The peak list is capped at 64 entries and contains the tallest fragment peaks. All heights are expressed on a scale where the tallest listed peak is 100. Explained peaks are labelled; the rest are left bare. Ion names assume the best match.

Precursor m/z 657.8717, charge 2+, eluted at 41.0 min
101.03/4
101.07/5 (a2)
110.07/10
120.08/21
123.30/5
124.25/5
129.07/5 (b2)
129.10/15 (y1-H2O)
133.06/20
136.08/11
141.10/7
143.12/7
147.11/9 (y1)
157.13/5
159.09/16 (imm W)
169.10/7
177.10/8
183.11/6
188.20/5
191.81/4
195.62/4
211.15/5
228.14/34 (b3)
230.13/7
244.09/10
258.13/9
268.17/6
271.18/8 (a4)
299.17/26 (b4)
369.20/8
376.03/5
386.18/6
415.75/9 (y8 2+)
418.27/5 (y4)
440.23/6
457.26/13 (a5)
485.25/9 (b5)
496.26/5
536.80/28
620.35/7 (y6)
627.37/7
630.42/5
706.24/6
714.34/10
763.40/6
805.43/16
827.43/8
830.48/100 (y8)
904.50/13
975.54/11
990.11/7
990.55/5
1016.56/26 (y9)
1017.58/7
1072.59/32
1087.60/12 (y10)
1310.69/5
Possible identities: {"AGVAWPLAMTLGK": 0.99}
Modifications: none; Chemical formula: C61H99N15O15S; Share of listed intensity explained: 45%; Cleavages seen: 7 of 12; Protein match: (Fe-S)-binding protein (C3Y92_16725, A0A4P6I4A3); Neutral mass: 1313.729 Da; Order not fixed by the main ion series: A1-G2, P6-L7, A8-M9, T10-G12
Probably mixed in: DQPAVMEWLVK (2+), giving b2 244.09, y6 805.43, y7 904.50, y8 975.54, y9 1072.59

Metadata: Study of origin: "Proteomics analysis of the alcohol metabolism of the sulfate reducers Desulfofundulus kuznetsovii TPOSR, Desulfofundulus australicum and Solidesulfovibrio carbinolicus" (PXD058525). The sample: material: cells; genotype: wild type; treatment: electron donor: methanol; dose: 20 mM; medium: sulfate basal medium with cobalt and vitamin B12; time: mid-exponential phase. Protein digestion was performed with trypsin. Tandem mass spectra were obtained on Orbitrap Exploris 480 by means of HCD fragmentation.